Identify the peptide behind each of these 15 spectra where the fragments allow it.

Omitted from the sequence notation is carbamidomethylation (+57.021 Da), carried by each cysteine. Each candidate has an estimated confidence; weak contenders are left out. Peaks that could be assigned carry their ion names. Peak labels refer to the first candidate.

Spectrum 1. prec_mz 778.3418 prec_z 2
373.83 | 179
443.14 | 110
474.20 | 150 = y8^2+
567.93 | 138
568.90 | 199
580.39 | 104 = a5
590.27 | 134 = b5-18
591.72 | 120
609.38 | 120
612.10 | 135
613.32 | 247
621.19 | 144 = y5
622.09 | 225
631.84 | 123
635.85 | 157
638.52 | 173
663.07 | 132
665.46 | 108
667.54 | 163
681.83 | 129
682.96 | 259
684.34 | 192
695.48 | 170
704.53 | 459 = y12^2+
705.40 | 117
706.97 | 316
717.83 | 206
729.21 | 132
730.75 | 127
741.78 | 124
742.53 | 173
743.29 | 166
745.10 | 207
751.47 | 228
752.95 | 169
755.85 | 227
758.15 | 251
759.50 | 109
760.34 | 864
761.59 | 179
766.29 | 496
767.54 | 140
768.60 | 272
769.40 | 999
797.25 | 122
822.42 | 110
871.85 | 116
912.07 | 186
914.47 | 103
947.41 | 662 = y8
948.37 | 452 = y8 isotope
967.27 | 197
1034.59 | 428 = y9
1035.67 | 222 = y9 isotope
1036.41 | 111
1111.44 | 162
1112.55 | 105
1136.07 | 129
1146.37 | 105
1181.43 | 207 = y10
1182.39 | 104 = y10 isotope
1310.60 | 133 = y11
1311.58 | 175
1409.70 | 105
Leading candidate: FPEFSPNDSTEER picked at isotope +1 (99%)
Theoretical neutral mass: 1553.6634 Da; Bonds covered: 6 of 12; Protein: Tubulin--tyrosine ligase-like protein 12 SET-like domain-containing protein (KP509_26G055800, A0A8T2RN94); Precursor neutral mass: 1554.669 Da (M+1 peak)

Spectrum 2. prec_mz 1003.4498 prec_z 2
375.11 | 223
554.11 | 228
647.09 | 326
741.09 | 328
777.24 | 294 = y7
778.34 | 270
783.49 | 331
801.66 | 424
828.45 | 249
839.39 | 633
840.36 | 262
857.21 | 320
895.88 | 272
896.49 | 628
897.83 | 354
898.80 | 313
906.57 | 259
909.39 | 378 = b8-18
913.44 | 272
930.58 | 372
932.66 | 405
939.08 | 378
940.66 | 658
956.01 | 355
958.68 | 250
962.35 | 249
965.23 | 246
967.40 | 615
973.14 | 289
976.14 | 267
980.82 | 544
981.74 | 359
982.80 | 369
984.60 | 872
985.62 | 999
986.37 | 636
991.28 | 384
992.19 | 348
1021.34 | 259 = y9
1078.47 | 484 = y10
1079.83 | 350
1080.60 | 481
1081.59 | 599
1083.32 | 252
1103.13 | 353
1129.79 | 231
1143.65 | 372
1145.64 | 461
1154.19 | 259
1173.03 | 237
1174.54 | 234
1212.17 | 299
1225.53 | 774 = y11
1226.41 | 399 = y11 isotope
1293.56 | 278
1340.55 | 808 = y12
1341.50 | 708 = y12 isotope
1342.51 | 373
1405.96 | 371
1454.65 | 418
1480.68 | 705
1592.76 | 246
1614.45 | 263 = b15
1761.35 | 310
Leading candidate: ESGFMLDFGEDESGLFPK picked at isotope +1 (90%)
Theoretical neutral mass: 2003.8823 Da; Bonds covered: 6 of 17; Protein: Flavin-containing monooxygenase (KP509_34G041100, A0A8T2QKK6); Precursor neutral mass: 2004.885 Da (M+1 peak)

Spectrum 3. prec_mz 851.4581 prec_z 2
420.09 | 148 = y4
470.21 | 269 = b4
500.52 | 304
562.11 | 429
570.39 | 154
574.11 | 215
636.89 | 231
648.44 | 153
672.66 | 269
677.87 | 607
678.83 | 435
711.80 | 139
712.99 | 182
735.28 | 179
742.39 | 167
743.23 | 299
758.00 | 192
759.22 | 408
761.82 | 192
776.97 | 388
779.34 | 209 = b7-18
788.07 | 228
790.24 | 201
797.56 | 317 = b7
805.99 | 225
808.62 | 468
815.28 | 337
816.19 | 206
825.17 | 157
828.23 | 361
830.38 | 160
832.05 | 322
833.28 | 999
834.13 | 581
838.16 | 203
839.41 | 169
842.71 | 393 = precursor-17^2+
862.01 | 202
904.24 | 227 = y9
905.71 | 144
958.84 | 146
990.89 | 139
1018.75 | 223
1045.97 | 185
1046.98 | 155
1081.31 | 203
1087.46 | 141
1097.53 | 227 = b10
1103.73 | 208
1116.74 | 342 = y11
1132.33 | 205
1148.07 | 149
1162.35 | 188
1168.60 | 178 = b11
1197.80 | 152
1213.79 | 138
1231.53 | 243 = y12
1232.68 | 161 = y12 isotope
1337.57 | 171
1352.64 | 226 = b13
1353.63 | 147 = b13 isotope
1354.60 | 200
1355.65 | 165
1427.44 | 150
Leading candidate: DQIIDVLTQAALADSK picked at isotope +1 (98%)
Theoretical neutral mass: 1699.8992 Da; Bonds covered: 7 of 15; Protein: RRM domain-containing protein (KP509_06G048800, A0A8T2UFS9); Precursor neutral mass: 1700.902 Da (M+1 peak)

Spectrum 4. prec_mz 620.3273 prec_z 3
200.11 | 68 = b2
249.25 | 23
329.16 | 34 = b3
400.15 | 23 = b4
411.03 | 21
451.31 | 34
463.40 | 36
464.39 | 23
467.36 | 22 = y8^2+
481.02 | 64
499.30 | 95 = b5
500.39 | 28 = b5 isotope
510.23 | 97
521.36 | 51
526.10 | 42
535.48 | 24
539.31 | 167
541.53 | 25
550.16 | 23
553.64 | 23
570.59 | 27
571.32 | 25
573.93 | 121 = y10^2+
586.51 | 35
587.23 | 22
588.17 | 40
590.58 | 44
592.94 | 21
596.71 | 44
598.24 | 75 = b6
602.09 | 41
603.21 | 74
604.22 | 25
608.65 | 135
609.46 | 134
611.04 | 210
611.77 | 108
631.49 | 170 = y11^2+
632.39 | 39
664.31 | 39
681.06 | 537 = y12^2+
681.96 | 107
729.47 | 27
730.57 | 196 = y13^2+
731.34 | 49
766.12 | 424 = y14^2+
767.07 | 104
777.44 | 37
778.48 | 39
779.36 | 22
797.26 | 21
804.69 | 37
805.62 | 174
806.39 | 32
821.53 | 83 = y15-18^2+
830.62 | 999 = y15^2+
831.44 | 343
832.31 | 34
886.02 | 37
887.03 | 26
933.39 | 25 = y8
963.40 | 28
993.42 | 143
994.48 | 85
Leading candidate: AQEAVVN[Deamidated]GRPFSENLVK (95%)
Theoretical neutral mass: 1857.9585 Da; Bonds covered: 7 of 16; Protein: F-ATPase gamma subunit (KP509_22G059100, A0A8T2S5K9); Precursor neutral mass: 1857.960 Da

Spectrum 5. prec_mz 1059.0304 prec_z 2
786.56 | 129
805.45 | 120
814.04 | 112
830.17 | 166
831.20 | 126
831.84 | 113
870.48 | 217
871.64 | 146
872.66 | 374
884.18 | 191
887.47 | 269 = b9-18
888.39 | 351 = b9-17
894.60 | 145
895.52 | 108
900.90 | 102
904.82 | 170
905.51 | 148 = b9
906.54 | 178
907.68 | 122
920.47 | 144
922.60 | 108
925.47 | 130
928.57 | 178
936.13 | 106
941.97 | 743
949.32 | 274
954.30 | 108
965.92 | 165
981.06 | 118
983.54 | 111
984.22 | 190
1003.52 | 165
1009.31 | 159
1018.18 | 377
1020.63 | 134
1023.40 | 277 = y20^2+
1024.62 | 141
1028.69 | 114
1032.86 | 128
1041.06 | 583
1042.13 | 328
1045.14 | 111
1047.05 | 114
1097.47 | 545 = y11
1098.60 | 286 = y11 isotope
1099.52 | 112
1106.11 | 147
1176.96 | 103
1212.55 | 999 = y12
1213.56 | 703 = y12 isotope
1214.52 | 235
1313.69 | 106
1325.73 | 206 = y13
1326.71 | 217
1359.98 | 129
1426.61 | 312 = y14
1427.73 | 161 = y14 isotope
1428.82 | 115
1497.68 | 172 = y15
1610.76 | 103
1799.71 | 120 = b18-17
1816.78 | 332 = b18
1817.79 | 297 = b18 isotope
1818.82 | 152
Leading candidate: ASNLSFATIDPNQLSGAEPGK (90%)
Theoretical neutral mass: 2116.0437 Da; Bonds covered: 7 of 20; Protein: Aldehyde dehydrogenase domain-containing protein (KP509_16G073500, A0A8T2T3J9); Precursor neutral mass: 2116.046 Da

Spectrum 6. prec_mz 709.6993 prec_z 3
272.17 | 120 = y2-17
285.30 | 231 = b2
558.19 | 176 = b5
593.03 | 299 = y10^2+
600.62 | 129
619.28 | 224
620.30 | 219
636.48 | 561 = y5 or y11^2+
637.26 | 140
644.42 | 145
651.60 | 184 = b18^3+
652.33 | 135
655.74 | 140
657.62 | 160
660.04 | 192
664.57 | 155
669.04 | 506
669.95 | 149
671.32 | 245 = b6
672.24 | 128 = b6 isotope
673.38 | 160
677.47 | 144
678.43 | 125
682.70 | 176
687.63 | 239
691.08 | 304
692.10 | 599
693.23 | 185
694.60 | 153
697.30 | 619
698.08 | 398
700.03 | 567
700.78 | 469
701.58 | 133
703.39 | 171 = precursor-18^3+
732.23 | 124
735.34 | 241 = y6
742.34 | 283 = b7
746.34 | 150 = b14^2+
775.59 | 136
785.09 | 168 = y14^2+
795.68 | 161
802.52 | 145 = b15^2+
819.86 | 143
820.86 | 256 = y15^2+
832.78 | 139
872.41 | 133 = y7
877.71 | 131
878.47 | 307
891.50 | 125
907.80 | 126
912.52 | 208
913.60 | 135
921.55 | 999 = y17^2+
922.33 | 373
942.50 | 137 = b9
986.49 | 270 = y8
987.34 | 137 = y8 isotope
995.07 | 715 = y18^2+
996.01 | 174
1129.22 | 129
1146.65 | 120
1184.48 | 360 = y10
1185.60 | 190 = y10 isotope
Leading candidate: HFSDAIALSPTNHVLFSNR picked at isotope +1 (99%)
Theoretical neutral mass: 2125.0705 Da; Bonds covered: 13 of 18; Precursor neutral mass: 2126.076 Da (M+1 peak)

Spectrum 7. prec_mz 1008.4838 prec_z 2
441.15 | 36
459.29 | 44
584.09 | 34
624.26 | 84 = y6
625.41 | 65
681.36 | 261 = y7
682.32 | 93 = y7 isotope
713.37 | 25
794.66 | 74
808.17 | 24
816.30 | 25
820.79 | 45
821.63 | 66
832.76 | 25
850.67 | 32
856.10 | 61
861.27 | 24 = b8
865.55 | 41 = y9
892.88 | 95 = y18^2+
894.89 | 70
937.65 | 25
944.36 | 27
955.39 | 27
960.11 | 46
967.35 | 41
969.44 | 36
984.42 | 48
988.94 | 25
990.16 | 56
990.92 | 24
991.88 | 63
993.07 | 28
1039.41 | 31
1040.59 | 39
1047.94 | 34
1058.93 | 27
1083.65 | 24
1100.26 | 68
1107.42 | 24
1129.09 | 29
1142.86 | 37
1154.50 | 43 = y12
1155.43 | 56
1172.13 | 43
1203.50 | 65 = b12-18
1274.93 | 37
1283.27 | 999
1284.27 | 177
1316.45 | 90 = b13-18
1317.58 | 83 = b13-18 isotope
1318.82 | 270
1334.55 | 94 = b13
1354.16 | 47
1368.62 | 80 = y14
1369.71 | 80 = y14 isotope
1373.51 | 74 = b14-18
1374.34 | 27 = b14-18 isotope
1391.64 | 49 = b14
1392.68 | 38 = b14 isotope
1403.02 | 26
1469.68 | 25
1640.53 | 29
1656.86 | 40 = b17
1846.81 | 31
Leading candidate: TEETSVDVDSSAIGPPAPSR picked at isotope +1 (90%)
Theoretical neutral mass: 2013.9491 Da; Bonds covered: 7 of 19; Protein: Uncharacterized protein (KP509_18G018000, A0A8T2SSC8); Precursor neutral mass: 2014.953 Da (M+1 peak)

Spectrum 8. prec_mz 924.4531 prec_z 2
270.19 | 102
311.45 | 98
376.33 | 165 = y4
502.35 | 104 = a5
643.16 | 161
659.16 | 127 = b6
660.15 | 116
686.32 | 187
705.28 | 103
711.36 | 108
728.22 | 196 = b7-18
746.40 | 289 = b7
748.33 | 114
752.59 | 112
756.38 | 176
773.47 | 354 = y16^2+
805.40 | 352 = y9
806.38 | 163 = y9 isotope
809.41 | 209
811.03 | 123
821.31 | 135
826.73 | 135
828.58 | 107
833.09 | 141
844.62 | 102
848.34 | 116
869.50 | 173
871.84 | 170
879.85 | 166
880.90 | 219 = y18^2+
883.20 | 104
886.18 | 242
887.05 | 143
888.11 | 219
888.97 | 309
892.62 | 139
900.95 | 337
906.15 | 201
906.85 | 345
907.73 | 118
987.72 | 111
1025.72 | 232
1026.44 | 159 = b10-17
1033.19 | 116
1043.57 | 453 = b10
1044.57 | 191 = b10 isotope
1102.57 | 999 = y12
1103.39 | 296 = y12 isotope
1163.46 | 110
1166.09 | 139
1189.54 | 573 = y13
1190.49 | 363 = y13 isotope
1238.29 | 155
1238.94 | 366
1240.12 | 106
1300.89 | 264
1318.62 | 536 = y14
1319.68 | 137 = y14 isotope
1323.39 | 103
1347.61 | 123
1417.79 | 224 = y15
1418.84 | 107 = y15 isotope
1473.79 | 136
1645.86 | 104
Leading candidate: SSQQVESPSLN[Deamidated]GASVGTAK (75%) / another sequence or form (25%)
Precursor neutral mass: 1846.892 Da

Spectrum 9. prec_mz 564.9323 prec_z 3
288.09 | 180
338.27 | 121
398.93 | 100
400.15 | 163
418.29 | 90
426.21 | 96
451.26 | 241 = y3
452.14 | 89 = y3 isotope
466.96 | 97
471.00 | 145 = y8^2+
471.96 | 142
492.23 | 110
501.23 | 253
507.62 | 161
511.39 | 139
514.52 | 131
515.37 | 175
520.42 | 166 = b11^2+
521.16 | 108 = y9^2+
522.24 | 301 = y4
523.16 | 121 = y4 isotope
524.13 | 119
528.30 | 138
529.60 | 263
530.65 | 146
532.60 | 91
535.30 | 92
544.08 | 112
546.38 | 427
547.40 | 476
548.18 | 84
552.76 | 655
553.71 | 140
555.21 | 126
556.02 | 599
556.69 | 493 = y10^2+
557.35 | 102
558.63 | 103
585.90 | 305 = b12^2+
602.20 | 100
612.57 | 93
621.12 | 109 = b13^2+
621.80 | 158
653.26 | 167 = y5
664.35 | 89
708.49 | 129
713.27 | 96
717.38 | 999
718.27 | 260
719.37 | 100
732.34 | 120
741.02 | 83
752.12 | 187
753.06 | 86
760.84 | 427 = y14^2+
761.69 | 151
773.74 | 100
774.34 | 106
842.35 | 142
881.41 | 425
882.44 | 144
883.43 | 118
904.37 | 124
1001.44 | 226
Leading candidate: GNPSHSATTGEMAIYR picked at isotope +1 (99%)
Theoretical neutral mass: 1690.7733 Da; Bonds covered: 7 of 15; Protein: UTP-monosaccharide-1-phosphate uridylyltransferase (KP509_19G034100, A0A8T2SMG5); Precursor neutral mass: 1691.775 Da (M+1 peak)

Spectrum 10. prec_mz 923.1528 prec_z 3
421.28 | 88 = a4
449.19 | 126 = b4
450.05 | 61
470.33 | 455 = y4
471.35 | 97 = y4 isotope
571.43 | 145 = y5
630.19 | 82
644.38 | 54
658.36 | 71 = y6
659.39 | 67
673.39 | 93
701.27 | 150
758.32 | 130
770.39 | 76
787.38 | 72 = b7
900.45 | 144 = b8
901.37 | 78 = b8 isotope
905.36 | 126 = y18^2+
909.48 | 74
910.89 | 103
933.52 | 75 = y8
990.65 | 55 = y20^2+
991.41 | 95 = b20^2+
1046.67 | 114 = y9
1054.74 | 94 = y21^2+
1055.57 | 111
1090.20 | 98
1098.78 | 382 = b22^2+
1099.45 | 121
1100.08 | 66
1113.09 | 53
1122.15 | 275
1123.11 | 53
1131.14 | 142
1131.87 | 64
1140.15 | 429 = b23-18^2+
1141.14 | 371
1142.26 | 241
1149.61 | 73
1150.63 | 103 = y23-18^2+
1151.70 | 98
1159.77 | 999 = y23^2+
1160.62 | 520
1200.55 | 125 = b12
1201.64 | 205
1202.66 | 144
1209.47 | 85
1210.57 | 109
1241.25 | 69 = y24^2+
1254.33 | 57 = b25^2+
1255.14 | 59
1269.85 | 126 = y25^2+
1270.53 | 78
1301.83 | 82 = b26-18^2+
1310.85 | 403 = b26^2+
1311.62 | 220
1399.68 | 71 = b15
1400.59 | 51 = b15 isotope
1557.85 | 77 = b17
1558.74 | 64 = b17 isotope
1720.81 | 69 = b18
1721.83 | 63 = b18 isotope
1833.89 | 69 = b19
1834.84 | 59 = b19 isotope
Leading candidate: DLGYPIQLGSGVGAASAYLM[Oxidation]QSTPLIK picked at isotope +1 (99%)
Theoretical neutral mass: 2765.4310 Da; Bonds covered: 18 of 26; Protein: alanine--glyoxylate transaminase (KP509_09G093100, A0A8T2U6I7); Precursor neutral mass: 2766.437 Da (M+1 peak)

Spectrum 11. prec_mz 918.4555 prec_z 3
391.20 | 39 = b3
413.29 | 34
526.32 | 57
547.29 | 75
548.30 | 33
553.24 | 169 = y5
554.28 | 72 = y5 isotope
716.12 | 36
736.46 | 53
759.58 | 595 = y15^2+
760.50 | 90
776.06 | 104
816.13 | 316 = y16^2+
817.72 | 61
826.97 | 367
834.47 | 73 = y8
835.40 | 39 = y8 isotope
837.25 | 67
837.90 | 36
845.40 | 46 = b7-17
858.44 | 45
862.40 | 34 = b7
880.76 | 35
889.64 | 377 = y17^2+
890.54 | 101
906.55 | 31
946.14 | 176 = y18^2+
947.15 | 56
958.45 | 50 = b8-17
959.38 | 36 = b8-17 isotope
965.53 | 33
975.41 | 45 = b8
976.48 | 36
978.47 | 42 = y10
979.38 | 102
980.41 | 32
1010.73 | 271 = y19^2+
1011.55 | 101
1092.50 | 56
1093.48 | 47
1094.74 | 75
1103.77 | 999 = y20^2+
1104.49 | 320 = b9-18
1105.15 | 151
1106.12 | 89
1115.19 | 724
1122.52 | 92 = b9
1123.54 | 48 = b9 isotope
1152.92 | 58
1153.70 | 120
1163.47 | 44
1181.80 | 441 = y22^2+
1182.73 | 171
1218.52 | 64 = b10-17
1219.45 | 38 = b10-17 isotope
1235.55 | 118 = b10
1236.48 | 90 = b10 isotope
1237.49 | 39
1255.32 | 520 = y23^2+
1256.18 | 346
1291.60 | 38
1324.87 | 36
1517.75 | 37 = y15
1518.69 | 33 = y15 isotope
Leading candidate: NEFGVWEIFLPNNVDGSPAIPHGSR picked at isotope +1 (99%)
Theoretical neutral mass: 2751.3405 Da; Bonds covered: 11 of 24; Protein: 1,4-alpha-glucan branching enzyme (KP509_17G017100, A0A8T2SVY4); Precursor neutral mass: 2752.345 Da (M+1 peak)

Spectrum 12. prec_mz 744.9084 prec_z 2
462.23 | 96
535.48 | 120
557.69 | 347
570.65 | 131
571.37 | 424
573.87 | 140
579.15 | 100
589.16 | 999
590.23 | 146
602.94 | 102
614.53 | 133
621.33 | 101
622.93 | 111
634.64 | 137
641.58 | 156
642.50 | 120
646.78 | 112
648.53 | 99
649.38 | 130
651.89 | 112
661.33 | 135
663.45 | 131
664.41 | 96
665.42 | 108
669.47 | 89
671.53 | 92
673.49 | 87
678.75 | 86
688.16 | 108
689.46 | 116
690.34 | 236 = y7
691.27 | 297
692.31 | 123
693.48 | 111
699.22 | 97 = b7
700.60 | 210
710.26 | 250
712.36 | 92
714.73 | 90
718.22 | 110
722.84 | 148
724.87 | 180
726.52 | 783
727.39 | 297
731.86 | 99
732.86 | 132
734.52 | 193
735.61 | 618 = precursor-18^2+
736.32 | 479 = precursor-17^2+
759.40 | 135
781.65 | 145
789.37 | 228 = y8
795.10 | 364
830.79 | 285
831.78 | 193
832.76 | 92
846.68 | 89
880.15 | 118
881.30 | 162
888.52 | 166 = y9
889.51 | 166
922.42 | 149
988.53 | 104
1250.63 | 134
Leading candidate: VGTNEVVVGTLSQGK picked at isotope +1 (40%) / another sequence or form (60%)
Precursor neutral mass: 1487.802 Da (M+1 peak)

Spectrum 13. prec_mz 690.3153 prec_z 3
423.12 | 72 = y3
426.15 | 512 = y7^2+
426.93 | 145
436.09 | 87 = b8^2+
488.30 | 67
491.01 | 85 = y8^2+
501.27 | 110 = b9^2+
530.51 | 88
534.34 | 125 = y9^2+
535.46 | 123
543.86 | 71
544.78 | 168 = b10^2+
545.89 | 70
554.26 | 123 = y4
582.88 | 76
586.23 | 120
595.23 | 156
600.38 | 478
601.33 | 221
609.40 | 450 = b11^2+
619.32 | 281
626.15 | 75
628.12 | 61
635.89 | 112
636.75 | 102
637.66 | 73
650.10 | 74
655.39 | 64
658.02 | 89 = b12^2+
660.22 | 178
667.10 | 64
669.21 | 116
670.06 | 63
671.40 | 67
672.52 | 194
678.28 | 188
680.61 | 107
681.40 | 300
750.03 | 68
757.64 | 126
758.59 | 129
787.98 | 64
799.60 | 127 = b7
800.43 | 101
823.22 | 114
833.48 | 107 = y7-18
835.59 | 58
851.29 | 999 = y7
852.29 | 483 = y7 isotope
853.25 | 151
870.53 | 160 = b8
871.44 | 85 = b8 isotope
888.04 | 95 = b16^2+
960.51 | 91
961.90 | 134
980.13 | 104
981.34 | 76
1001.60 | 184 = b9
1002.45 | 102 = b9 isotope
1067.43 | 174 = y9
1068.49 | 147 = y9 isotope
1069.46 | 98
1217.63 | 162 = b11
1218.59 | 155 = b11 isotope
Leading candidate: KVEEALEAMSEPEAMEM[Oxidation]K picked at isotope +1 (95%)
Theoretical neutral mass: 2066.9210 Da; Bonds covered: 9 of 17; Protein: glycine--tRNA ligase (KP509_20G009400, A0A8T2SFW8); Precursor neutral mass: 2067.924 Da (M+1 peak)

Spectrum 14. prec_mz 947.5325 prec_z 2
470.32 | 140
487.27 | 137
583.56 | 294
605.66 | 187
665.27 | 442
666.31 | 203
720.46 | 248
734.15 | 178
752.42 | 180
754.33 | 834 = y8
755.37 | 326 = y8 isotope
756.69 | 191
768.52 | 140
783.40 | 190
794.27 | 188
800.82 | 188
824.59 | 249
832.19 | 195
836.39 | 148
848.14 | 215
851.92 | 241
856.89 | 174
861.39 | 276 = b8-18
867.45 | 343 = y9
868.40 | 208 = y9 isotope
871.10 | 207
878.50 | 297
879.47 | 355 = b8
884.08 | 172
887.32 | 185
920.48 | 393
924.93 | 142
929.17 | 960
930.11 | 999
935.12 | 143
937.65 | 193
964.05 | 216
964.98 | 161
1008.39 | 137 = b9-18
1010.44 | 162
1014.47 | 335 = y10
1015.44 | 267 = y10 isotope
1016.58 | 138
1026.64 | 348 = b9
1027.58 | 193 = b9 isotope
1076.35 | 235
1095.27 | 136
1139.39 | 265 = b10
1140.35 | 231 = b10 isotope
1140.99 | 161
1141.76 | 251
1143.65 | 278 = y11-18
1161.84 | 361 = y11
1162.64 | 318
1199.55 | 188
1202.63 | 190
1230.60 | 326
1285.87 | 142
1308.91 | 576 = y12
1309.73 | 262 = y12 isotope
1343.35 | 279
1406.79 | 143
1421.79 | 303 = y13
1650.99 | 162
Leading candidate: TGVDVLFFFLPGALTAPK picked at isotope +1 (90%)
Theoretical neutral mass: 1892.0448 Da; Bonds covered: 6 of 17; Protein: Uncharacterized protein (KP509_20G012800, A0A8T2SGY3); Precursor neutral mass: 1893.050 Da (M+1 peak)

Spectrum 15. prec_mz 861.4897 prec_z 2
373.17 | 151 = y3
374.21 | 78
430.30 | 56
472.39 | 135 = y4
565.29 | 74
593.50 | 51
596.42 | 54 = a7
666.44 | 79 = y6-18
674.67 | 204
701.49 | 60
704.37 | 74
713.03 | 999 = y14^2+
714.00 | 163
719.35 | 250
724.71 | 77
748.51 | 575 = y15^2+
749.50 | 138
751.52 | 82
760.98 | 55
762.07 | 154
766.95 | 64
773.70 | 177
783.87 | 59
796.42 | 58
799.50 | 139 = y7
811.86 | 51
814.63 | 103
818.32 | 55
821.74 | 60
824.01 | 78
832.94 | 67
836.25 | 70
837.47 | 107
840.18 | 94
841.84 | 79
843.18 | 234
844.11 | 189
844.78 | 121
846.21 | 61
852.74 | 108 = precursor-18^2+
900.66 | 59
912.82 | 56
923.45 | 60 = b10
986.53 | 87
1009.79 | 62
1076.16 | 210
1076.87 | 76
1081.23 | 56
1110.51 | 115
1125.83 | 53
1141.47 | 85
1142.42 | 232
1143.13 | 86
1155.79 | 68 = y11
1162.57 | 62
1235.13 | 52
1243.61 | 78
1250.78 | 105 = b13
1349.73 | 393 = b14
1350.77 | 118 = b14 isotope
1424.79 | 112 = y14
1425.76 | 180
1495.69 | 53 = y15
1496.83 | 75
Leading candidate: LIAPDGGSLVDLVVPEK (70%) / another sequence or form (30%)
Precursor neutral mass: 1720.965 Da

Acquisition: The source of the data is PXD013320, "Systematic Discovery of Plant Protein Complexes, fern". The sample originates from Ceratopteris richardii. Digestion: trypsin. The mass spectrometer used for acquisition was Orbitrap Fusion. Expect fragment mass errors of up to 0.5 m/z.